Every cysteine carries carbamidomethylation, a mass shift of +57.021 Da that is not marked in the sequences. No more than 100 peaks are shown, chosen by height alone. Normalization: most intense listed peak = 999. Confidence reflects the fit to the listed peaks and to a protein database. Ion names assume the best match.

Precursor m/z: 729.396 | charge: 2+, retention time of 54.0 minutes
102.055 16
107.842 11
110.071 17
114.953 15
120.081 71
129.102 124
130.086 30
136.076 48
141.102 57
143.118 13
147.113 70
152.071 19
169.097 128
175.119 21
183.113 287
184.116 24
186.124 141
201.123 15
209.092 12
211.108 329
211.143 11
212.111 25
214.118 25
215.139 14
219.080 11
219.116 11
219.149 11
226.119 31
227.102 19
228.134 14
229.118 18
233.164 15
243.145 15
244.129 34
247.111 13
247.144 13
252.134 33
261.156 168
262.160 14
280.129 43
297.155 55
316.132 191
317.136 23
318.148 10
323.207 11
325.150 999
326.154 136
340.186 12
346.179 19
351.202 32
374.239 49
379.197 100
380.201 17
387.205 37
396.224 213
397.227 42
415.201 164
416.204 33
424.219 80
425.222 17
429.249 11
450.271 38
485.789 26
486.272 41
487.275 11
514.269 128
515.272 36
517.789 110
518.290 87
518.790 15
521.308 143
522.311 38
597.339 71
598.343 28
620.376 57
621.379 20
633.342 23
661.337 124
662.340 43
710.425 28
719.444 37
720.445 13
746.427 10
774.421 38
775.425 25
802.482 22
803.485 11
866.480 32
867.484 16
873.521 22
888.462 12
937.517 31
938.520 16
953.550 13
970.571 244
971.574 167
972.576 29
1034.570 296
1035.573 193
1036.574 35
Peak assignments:
Imm-F: 120.081
y1-H2O: 129.102
y1-NH3: 130.086
internal-PA-CO: 141.102
y1: 147.113
internal-PA: 169.097
a2: 183.113
a2 13C: 184.116
internal-VN-CO: 186.124
b2: 211.108
b2 13C: 212.111
internal-VN: 214.118
internal-AM[Oxidation]: 219.080
internal-M[Oxidation]V-CO: 219.116
internal-VF-CO: 219.149
internal-IN: 228.134
y2-H2O: 243.145
y2-NH3: 244.129
internal-M[Oxidation]V: 247.111
internal-VF: 247.144
y2: 261.156
y2 13C: 262.160
a3: 297.155
internal-PAM[Oxidation]: 316.132
internal-PAM[Oxidation] 13C: 317.136
internal-AM[Oxidation]V: 318.148
b3: 325.150
b3 13C: 326.154
internal-M[Oxidation]VV: 346.179
y3: 374.239
a4: 396.224
a4 13C: 397.227
internal-VPAM[Oxidation]: 415.201
internal-VPAM[Oxidation] 13C: 416.204
b4: 424.219
b4 13C: 425.222
y9-CH4SO 2+: 485.789
internal-PAM[Oxidation]VV: 514.269
internal-PAM[Oxidation]VV 13C: 515.272
y9 2+: 517.789
y9 2+ 13C: 518.290
y9 2+ 13C2: 518.790
y4: 521.308
y4 13C: 522.311
y5: 620.376
y5 13C: 621.379
internal-PAM[Oxidation]VVF: 661.337
internal-PAM[Oxidation]VVF 13C: 662.340
y6: 719.444
y6 13C: 720.445
y7-CH4SO: 802.482
y7-CH4SO 13C: 803.485
y7: 866.480
y7 13C: 867.484
y8-CH4SO: 873.521
y8: 937.517
y8 13C: 938.520
y9-CH4SO: 970.571
y9-CH4SO 13C: 971.574
y9-CH4SO 13C2: 972.576
y9: 1034.570
y9 13C: 1035.573
y9 13C2: 1036.574
Best candidate: [Gln->pyro-Glu]-QVNVPAM[Oxidation]VVFINK 99%
PTMs: cyclisation to pyroglutamate on the N-terminus and oxidation on M7; Formula: C67H108N16O18S; Calculated monoisotopic mass: 1456.7748 Da; Explained intensity: 86%; Bond coverage: 11 of 12; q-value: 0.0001; Taxon: Coprothermobacter proteolyticus

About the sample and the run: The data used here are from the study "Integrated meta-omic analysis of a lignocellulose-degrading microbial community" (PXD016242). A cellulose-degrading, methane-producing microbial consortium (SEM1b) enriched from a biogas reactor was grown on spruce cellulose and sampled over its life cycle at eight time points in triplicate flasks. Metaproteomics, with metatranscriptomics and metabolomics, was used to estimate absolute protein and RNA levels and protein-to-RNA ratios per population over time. Sample details: organism: SEM1b microbial consortium (Ruminiclostridium thermocellum, Coprothermobacter proteolyticus, Methanothermobacter thermautotrophicus and others); material: cells from culture; medium: spruce cellulose medium; time: 23 h. Proteins were proteolysed with trypsin. Peptides were fragmented with HCD and the spectra were recorded on Q Exactive.